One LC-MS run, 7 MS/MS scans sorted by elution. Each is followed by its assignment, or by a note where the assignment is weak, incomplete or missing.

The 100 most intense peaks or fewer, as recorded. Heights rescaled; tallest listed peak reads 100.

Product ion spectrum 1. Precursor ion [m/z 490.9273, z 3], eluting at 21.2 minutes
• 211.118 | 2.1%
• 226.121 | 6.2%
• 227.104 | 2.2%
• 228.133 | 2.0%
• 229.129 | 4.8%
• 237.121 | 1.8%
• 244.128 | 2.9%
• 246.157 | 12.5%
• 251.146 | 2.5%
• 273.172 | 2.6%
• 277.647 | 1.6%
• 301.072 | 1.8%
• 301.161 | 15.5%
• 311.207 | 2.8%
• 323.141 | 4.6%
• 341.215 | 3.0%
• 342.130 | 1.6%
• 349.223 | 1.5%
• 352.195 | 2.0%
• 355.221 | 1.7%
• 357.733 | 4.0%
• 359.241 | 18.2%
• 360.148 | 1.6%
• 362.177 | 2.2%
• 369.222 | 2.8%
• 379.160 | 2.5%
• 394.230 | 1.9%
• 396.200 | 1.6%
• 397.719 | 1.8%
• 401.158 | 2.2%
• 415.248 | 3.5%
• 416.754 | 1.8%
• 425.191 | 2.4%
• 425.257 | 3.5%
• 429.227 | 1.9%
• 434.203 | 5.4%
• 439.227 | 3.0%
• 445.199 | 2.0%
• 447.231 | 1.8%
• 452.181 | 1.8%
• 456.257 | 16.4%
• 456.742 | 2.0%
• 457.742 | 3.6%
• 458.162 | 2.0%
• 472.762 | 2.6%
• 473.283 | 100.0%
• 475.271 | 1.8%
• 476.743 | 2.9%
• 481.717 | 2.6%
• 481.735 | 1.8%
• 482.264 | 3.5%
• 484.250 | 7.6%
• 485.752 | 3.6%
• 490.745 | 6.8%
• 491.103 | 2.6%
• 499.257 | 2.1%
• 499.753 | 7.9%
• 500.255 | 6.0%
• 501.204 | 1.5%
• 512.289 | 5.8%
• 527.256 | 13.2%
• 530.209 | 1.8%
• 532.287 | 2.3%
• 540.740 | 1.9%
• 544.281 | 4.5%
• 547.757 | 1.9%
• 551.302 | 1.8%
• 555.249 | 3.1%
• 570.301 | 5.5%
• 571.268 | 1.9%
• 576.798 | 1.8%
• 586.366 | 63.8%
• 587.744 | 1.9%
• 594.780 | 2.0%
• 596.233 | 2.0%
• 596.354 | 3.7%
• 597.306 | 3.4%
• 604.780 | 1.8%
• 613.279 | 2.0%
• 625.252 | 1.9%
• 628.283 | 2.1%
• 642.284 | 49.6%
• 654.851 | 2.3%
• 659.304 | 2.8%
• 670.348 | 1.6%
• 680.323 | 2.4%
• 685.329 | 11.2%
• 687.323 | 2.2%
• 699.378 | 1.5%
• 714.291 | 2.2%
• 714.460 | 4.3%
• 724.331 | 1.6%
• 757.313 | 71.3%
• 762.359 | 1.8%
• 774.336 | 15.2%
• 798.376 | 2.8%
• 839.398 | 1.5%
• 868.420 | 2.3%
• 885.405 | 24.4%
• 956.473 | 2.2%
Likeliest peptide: SGRPEDDKINLAR
Reliability: 99%
Explained intensity: 69%; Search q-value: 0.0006
Assignments: 246.157: y2, 359.241: y3, 473.283: y4, 586.366: y5, 714.460: y6, 357.733: y6++, 415.248: y7++, 472.762: y8++, 301.161: b3, 527.256: b5, 642.284: b6, 757.313: b7, 379.160: b7++, 885.405: b8, 499.753: b9++, 229.129: y2-NH3, 456.257: y4-NH3, 349.223: y6-NH3++, 576.798: y10-H2O++, 654.851: y11-H2O++, 625.252: b6-NH3, 434.203: b8-H2O++, 547.757: b10-H2O++, 273.172: a3, 227.104: internal PE, 228.133: internal IN, 244.128: internal DK, 341.215: internal INL, 342.130: internal PED, 500.255: b9++ isotope

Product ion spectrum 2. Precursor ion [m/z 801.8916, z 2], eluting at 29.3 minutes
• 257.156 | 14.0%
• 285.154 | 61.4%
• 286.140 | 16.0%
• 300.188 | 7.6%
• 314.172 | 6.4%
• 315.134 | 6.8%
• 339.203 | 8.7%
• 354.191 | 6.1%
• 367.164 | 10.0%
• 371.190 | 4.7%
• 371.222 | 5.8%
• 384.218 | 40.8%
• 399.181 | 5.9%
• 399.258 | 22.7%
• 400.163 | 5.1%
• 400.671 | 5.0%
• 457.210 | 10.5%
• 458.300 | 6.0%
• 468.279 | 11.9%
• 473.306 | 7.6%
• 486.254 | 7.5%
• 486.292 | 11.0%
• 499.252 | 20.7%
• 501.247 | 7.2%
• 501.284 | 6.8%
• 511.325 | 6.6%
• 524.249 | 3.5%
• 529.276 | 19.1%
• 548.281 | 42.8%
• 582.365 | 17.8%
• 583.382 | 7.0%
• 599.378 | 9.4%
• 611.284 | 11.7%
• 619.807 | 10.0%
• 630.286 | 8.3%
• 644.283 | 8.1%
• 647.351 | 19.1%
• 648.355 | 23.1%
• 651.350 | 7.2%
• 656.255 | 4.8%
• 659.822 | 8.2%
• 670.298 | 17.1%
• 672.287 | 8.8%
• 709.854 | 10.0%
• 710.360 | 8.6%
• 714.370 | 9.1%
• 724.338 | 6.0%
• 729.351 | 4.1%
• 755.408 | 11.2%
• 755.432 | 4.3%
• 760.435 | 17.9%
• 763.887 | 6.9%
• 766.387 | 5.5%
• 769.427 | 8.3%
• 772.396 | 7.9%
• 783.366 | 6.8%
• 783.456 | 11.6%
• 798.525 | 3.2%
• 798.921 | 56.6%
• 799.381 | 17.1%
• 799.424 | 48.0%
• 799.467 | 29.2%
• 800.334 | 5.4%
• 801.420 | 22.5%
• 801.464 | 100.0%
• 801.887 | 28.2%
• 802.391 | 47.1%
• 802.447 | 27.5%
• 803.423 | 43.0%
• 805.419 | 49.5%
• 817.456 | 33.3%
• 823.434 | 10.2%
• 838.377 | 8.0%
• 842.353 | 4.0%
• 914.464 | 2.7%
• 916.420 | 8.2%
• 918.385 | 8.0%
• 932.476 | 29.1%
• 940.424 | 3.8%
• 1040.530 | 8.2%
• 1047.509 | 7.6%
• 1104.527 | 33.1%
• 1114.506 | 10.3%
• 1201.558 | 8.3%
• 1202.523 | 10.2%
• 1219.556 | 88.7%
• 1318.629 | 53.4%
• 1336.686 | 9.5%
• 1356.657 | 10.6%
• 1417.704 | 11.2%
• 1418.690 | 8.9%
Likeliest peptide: GQVVDGDN[+0.9840]GIVYTHK
Reliability: 99%
Explained intensity: 40%; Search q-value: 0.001
Assignments: 548.281: y4, 647.351: y5, 760.435: y6, 817.456: y7, 932.476: y8, 1047.509: y9, 524.249: y9++, 1104.527: y10, 1219.556: y11, 1318.629: y12, 659.822: y12++, 1417.704: y13, 285.154: b3, 384.218: b4, 499.252: b5, 914.464: y8-H2O, 1202.523: y11-NH3, 257.156: a3, 801.887: precursor++, 286.140: internal N[+0.9840]GI, 314.172: internal VVD, 371.190: internal VVDG, 501.247: internal VYTH, 802.391: precursor++ isotope

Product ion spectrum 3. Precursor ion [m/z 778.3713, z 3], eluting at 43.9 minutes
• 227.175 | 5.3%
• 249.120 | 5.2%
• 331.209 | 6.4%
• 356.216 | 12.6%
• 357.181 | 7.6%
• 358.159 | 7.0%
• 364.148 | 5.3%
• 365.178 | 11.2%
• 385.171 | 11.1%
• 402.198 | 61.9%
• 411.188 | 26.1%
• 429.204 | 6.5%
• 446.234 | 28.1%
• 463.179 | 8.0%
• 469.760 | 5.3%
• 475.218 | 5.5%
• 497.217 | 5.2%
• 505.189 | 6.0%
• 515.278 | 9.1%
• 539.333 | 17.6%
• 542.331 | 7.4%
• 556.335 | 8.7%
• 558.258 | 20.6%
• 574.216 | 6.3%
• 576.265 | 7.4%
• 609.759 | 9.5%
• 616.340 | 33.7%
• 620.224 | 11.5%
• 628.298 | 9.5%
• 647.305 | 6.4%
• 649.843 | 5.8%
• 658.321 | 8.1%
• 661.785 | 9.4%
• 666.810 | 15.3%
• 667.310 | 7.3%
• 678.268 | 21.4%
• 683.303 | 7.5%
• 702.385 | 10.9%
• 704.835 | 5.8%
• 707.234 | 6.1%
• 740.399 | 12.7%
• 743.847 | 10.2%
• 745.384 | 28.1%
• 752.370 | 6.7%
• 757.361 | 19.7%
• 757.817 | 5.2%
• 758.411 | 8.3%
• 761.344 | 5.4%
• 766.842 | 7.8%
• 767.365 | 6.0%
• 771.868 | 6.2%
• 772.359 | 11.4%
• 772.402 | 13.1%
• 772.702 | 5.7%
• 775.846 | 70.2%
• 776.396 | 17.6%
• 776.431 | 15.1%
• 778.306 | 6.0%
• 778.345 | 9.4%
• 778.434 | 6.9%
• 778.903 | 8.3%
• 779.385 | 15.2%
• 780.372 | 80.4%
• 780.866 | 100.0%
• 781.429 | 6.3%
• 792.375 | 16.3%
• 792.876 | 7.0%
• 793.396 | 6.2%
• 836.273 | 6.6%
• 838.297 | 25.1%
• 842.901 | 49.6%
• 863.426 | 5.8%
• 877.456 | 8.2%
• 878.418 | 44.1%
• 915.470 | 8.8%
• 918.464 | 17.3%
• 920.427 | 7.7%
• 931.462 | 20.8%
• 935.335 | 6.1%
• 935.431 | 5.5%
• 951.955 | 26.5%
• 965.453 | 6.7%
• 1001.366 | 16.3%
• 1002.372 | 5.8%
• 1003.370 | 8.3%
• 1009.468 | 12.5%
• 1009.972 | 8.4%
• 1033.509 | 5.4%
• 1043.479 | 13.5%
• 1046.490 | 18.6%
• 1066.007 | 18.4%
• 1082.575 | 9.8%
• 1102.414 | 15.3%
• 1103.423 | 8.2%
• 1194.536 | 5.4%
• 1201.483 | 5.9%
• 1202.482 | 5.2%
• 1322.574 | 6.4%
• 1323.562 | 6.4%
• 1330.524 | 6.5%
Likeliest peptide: EALDFATAAQHM[+15.9949]NPSDADIVAK at M+2
Reliability: 90%
Explained intensity: 19%; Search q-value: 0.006
Assignments: 915.470: y9, 792.375: y15++, 842.901: y16++, 878.418: y17++, 951.955: y18++, 1009.468: y19++, 1066.007: y20++, 429.204: b4, 576.265: b5, 647.305: b6, 411.188: b4-H2O, 558.258: b5-H2O, 792.876: y15++ isotope, 1009.972: y19++ isotope

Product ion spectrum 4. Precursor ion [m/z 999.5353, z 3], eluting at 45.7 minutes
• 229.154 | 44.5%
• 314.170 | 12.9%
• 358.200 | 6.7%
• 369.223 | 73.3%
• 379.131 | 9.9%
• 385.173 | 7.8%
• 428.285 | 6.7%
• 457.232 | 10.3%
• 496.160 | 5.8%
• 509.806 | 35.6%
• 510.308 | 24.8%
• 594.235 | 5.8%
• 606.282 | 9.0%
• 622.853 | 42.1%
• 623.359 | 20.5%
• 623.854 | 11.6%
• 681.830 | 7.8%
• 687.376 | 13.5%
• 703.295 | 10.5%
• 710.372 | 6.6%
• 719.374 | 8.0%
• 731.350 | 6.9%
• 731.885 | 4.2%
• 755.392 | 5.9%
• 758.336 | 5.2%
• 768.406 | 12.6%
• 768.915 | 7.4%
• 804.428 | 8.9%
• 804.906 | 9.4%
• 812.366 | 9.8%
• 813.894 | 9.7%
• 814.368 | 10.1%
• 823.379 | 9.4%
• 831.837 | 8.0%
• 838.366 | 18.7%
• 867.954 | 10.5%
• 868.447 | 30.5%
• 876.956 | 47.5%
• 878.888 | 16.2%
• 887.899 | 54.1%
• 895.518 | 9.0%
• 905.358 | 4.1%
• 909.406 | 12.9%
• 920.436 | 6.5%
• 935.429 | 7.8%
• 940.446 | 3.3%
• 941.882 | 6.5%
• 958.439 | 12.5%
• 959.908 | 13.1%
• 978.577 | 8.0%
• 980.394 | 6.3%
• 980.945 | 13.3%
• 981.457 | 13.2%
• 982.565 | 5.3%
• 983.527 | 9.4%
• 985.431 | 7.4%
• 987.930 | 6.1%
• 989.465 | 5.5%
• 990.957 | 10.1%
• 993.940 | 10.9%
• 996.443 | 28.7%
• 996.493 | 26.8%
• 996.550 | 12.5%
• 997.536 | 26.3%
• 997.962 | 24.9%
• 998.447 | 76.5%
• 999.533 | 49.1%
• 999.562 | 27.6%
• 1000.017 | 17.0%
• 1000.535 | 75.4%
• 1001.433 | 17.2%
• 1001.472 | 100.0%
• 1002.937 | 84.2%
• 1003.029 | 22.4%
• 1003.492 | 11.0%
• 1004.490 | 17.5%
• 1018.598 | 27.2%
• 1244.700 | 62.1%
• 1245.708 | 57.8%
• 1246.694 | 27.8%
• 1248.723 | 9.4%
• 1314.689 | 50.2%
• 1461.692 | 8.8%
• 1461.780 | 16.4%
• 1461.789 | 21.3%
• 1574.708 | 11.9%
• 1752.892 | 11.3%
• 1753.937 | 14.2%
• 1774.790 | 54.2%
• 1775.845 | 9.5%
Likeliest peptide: IVSKPELQSPESAAVSEPEPPTQILPPR
Reliability: 90%
Explained intensity: 33%; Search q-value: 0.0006
Assignments: 369.223: y3, 1018.598: y9, 509.806: y9++, 1244.700: y11, 622.853: y11++, 687.376: y12++, 428.285: b4, 895.518: b8, 982.565: b9, 719.374: b14++, 1752.892: b17, 876.956: b17++, 1314.689: b25++, 710.372: b14-H2O++, 867.954: b17-H2O++, 868.447: b17-NH3++, 999.533: precursor+++, 385.173: internal PESA, 510.308: y9++ isotope, 623.359: y11++ isotope, 1245.708: y11 isotope

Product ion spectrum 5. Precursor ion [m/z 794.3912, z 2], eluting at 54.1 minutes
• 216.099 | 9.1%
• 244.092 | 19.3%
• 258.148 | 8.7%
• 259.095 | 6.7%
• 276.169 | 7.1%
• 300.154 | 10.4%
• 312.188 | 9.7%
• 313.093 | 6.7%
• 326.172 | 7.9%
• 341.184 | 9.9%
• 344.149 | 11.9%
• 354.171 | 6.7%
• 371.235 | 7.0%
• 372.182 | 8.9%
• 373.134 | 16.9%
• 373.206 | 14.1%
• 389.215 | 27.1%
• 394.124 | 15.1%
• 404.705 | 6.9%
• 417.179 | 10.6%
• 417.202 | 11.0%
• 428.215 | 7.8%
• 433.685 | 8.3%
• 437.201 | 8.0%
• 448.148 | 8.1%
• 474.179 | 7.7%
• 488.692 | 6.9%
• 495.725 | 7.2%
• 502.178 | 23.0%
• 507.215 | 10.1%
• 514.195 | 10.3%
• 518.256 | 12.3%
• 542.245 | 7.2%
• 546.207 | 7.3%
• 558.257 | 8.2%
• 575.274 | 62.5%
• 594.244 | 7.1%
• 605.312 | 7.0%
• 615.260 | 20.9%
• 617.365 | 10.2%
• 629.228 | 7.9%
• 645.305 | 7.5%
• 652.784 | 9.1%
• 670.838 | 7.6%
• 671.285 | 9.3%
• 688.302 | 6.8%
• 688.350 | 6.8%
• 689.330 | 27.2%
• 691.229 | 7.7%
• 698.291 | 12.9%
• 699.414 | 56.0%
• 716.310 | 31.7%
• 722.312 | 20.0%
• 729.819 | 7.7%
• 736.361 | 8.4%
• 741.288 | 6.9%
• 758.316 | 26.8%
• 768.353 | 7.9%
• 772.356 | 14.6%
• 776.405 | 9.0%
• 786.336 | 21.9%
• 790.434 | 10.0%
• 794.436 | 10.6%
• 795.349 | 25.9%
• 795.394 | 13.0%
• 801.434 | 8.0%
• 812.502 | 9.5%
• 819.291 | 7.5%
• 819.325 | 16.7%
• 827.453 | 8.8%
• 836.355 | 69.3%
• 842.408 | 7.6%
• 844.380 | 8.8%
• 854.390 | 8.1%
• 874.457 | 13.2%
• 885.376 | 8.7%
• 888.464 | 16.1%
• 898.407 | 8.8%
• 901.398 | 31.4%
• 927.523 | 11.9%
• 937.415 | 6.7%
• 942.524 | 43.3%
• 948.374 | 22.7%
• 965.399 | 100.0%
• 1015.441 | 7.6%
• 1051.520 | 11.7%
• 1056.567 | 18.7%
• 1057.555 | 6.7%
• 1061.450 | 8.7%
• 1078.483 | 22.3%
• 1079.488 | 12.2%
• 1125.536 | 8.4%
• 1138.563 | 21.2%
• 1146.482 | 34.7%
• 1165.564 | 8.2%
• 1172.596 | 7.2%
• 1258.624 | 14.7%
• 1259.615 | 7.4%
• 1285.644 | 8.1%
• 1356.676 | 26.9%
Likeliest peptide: EVAFSYSILSDPEK at M+3
Reliability: 90%
Explained intensity: 13%
Assignments: 373.206: y3, 575.274: y5, 688.350: y6, 801.434: y7, 888.464: y8, 1051.520: y9, 1138.563: y10, 1285.644: y11, 1356.676: y12, 300.154: b3, 258.148: y2-H2O

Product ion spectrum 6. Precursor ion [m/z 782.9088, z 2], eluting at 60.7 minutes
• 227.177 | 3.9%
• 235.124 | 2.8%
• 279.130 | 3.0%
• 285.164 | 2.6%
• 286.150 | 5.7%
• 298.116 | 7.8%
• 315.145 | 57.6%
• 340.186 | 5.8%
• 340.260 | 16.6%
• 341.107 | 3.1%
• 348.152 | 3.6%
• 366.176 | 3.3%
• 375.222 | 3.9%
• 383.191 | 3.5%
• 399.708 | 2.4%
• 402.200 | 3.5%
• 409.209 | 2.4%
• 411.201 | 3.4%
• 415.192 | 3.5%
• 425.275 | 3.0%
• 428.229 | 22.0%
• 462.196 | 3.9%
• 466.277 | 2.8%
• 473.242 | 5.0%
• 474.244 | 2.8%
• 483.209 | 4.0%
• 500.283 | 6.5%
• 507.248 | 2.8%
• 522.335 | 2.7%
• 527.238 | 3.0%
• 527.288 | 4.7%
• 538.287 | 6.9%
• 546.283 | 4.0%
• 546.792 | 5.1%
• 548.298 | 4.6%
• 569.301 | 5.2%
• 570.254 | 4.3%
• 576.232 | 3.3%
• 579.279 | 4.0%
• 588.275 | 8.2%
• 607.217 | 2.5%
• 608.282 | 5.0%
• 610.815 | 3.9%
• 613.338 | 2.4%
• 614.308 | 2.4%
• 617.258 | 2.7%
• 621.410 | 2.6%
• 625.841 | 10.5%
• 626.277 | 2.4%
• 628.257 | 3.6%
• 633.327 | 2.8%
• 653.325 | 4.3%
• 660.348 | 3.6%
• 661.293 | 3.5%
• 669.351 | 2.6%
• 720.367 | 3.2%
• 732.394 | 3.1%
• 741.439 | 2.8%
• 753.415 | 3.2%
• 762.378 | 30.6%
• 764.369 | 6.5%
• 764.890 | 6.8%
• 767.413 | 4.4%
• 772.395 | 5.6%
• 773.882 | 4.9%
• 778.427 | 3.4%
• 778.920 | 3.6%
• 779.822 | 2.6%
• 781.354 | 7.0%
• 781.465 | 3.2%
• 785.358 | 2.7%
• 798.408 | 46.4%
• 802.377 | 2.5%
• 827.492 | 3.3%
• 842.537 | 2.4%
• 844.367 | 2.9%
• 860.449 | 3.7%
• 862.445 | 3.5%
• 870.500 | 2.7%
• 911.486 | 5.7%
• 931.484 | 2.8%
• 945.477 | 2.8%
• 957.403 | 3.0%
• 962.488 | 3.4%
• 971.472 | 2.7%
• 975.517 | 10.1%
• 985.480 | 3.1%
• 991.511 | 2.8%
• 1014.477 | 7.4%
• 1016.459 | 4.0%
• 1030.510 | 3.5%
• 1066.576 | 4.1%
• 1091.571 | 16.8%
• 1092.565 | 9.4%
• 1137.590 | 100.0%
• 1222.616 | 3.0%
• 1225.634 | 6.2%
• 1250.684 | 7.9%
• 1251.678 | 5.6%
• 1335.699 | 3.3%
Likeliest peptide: WQIPEIPLN[+0.9840]GSPGR
Reliability: 65%
Assignments: 473.242: y5, 588.275: y6, 798.408: y8, 399.708: y8++, 911.486: y9, 1137.590: y11, 569.301: y11++, 1250.684: y12, 625.841: y12++, 315.145: b2, 428.229: b3, 767.413: b6, 570.254: y6-H2O, 298.116: b2-NH3, 411.201: b3-NH3, 340.186: internal IPE, 383.191: internal PLN[+0.9840]G, 474.244: y5 isotope, 1251.678: y12 isotope

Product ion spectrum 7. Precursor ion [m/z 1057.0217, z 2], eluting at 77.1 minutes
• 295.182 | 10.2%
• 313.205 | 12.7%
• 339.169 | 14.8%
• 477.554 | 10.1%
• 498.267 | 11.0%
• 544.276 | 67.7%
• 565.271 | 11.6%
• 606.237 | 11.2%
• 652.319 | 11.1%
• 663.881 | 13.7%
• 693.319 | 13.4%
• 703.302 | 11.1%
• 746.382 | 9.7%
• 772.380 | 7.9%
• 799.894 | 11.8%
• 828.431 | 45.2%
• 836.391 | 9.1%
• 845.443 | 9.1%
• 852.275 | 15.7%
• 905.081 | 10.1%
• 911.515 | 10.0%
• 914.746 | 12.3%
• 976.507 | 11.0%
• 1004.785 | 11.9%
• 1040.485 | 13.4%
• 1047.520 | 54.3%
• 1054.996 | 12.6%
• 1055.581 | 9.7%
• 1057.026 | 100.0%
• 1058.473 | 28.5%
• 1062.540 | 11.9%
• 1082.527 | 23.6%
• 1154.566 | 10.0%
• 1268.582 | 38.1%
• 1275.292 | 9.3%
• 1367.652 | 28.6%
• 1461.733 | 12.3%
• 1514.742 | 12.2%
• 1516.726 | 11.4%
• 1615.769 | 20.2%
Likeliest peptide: QNLAATFVN[+0.9840]AFVNAGFGQDK
Reliability: 80%
Assignments: 836.391: y8, 1082.527: y10, 1268.582: y12, 1367.652: y13, 1514.742: y14, 1615.769: y15, 498.267: b5, 746.382: b7, 845.443: b8, 339.169: b3-NH3, 828.431: b8-NH3, 1057.026: precursor++

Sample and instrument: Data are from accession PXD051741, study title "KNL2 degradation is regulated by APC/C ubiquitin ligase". Sample species: Arabidopsis thaliana. The sample: extract: IgG bead affinity purification, in-gel tryptic digest. Protease: trypsin. Measured on maXis.